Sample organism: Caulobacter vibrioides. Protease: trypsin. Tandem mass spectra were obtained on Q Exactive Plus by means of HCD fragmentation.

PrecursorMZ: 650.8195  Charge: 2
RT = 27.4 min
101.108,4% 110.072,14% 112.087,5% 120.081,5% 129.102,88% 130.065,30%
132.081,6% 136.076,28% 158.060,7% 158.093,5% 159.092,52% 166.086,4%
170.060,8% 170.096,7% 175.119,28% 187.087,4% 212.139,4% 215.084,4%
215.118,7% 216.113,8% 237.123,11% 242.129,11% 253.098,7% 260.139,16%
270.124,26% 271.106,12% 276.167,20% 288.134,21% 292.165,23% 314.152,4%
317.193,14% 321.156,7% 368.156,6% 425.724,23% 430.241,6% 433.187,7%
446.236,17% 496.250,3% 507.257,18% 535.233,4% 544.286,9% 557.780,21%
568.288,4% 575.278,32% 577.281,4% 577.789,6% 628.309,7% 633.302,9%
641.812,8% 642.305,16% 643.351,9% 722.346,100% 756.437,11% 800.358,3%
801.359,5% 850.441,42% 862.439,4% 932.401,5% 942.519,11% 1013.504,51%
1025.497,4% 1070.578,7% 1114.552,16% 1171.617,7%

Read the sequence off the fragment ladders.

Precursor: m/z 650.8195; charge: 2+; neutral mass: 1299.624 Da.

y series from the C-terminal end, starting value H2O + H+ (19.018):
y1 175.119: +156.101 = R
y3 317.193: +142.074 = a gap consistent with A + A
y4 446.236: +129.043 = E
y5 575.278: +129.042 = E
y6 722.346: +147.068 = F
y7 850.441: +128.095 = K
y8 1013.504: +163.063 = Y
y9 1114.552: +101.048 = T
Intact peptide (MH+) less the final y ion: 186.08 = W

Partial sequence: WTYKFEE[gap 142.074]R.

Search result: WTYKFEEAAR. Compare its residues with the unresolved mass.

Gap 142.074 -> AA (142.074)
Whole peptide: calculated 1299.625 Da, measured 1299.624.

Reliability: secure
Explained peaks:
175.119,y1 +R
317.193,y3 +AA
446.236,y4 +E
575.278,y5 +E
722.346,y6 +F
850.441,y7 +K
425.724,y7^2
1013.504,y8 +Y
507.257,y8^2
1114.552,y9 +T
557.780,y9^2
288.134,b2 +WT
158.093,y1-17
270.124,b2-18
433.187,b3-18
260.139,a2
641.812,precursor-18^2
642.305,precursor-17^2
292.165,internal YK
101.108,K immonium
112.087,R-17 immonium
120.081,F immonium
136.076,Y immonium
159.092,W immonium